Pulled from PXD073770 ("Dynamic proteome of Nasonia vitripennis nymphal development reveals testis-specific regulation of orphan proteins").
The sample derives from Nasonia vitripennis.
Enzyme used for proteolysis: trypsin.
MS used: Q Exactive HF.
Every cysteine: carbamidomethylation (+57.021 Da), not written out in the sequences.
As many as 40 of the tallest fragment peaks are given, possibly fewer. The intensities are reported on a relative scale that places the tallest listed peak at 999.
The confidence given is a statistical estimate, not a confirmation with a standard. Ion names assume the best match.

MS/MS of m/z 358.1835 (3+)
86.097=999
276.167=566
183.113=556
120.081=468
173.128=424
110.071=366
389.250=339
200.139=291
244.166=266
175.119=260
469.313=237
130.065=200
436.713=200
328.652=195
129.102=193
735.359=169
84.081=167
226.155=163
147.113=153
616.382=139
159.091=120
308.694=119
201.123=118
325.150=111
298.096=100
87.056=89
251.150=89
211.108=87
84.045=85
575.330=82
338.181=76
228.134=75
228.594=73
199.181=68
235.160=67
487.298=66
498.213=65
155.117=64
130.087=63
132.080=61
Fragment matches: 175.119 (y1 +R), 276.167 (y2 +T), 389.250 (y3 +L), 575.330 (y4 +W), 735.359 (y5 +C), 436.713 (y6++ +H), 201.123 (b2 +SL), 338.181 (b3 +H), 498.213 (b4 +C), 183.113 (b2-H2O), 173.128 (a2), 251.150 (int(LH)), 298.096 (int(HC)), 86.097 (imm(L/I)), 110.071 (imm(H)), 159.091 (imm(W))
Possible peptides:
1. SLHCWLTR | almost certain, 99%
Modified residues: only the fixed ones
Monoisotopic mass: 1071.5284 Da
Share of listed intensity explained: 56%
Bond coverage: 6 of 7
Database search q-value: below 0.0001
Taxon: Nasonia vitripennis
Observed mass: 1071.529 Da
Order taken from the database: S1-L2